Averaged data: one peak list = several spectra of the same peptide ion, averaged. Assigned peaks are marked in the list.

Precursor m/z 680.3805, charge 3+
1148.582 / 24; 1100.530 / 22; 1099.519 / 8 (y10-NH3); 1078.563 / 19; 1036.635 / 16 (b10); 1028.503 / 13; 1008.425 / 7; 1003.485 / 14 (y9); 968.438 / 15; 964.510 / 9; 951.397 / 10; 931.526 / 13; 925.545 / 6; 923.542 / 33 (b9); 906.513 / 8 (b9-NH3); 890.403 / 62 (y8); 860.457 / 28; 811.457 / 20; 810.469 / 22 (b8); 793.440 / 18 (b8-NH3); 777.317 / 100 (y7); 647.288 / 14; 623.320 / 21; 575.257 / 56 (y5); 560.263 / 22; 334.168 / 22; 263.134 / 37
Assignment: VVLANALEILLISDPDTDK
Match confidence: 90%
Mods: none; Chemical formula: C91H155N21O31; Share of listed intensity explained: 53%; Cleavages seen: 6 of 18

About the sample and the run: The material is from Zea mays. MS2 fragmentation method: CID.